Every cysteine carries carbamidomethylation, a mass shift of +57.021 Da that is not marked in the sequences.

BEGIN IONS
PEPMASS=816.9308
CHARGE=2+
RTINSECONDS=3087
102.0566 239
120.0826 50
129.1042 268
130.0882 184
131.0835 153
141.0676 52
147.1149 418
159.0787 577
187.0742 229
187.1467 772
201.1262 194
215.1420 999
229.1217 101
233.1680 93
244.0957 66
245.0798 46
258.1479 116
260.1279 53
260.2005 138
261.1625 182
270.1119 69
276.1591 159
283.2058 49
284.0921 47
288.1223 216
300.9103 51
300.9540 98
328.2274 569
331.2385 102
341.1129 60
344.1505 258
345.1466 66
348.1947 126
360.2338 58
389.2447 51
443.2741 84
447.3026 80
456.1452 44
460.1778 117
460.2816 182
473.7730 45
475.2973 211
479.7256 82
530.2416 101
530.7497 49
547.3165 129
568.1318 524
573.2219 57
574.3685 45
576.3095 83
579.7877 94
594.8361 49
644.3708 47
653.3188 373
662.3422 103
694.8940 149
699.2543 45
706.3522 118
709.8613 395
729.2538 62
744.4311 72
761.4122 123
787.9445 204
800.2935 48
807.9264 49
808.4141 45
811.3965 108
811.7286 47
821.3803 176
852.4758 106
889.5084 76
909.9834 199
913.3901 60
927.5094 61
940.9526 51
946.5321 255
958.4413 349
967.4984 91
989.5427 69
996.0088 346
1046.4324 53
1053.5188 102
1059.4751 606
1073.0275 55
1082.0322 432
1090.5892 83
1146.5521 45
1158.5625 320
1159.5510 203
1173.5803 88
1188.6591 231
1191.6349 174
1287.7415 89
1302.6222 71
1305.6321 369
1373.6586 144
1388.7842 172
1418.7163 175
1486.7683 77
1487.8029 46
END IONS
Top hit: TIIFVTHDMDEALK (prob. 0.99)
Formula: C73H117N17O23S
Monoisotopic mass: 1631.8229 Da
Precursor mass error: +14.8 ppm
Explained intensity: 48%
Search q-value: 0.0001
Precursor neutral mass: 1631.847 Da
Peak assignments: 102.0566 is imm. E, 120.0826 is imm. F, 129.1042 is y1-H2O, 130.0882 is y1-NH3, 147.1149 is y1, 187.1467 is a2, 201.1262 is int VT, 215.1420 is b2, 233.1680 is int IF-CO, 245.0798 is int DE, 260.2005 is y2, 261.1625 is int IF, 328.2274 is b3, 331.2385 is y3, 348.1947 is int FVT, 360.2338 is int IFV, 447.3026 is a4, 460.2816 is y4, 475.2973 is b4, 479.7256 is y8 2+, 574.3685 is b5, 579.7877 is y10 2+, 653.3188 is y11 2+, 706.3522 is y6, 709.8613 is y12 2+, 807.9264 is p-H2O 2+, 808.4141 is p-NH3 2+, 821.3803 is y7, 927.5094 is b8, 958.4413 is y8, 1158.5625 is y10, 1173.5803 is b10, 1302.6222 is b11, 1305.6321 is y11, 1373.6586 is b12, 1418.7163 is y12
Likely co-fragmented peptide: TGEGDGDDESVTVELGKVDSAIEK, charge 3, m/z 817.40; its peaks: 159.0787 is b2, 276.1591 is y2, 288.1223 is b3, 345.1466 is b4, 389.2447 is y3, 547.3165 is y5, 662.3422 is y6, 761.4122 is y7, 889.5084 is y8, 946.5321 is y9, 1188.6591 is y11, 1388.7842 is y13

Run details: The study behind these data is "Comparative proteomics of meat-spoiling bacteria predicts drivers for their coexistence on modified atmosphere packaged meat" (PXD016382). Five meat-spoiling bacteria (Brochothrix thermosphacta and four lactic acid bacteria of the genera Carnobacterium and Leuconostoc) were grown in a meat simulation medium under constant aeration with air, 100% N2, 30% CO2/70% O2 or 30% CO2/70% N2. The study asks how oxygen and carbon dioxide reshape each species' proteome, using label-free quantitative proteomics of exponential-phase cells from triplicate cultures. Recorded for this sample: material: bacterial cells; medium: meat simulation medium; time: exponential growth phase. The protease used was trypsin. Fragmentation was carried out by HCD, with Q Exactive HF-X as the instrument.